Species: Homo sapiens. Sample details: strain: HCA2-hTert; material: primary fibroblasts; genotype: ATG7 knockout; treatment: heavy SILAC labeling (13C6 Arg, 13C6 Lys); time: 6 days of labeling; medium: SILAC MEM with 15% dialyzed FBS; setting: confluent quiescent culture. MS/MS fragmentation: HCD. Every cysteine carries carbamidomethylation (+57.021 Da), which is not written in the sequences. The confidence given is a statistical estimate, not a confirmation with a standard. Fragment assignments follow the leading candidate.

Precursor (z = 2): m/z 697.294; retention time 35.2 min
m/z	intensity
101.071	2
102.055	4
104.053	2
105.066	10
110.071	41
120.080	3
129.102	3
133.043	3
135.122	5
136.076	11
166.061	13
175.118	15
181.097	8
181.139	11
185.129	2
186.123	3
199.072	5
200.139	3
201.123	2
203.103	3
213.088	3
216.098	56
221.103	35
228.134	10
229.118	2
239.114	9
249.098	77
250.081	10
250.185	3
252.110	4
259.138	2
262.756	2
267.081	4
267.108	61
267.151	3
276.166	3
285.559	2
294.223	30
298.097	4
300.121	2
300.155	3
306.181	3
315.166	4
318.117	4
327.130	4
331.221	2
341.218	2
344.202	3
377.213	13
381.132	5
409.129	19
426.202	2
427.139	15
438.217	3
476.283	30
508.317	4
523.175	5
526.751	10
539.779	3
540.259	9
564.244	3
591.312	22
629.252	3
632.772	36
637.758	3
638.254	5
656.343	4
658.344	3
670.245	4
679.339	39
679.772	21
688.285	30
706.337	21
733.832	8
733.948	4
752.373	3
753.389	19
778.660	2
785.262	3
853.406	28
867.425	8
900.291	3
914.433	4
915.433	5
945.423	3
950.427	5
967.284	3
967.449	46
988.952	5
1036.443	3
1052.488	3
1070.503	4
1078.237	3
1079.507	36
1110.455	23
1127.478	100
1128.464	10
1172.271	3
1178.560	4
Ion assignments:
175.118 y_1 +R
276.166 y_2 +T
377.213 y_3 +T
476.283 y_4 +V
591.312 y_5 +D
706.337 y_6 +N[Deamidated]
853.406 y_7 +F
967.449 y_8 +N
1127.478 y_9 +C
564.244 y_9++
632.772 y_10++ +H
267.108 b_2 +EH
427.139 b_3 +C
259.138 y_2-NH3
950.427 y_8-NH3
1110.455 y_9-NH3
249.098 b_2-H2O
409.129 b_3-H2O
523.175 b_4-H2O
670.245 b_5-H2O
785.262 b_6-H2O
900.291 b_7-H2O
102.055 a_1
239.114 a_2
688.285 precursor-H2O++
201.123 VT internal
203.103 TT internal
298.097 HC internal
110.071 H immonium
120.080 F immonium
133.043 C(cam) immonium
Candidate: EHCNFN[Deamidated]DVTTR (confident, 99%)
PTMs: deamidation on N6; Elemental formula: C56H84N18O22S; Bond coverage: 10 of 10; Order taken from the database: none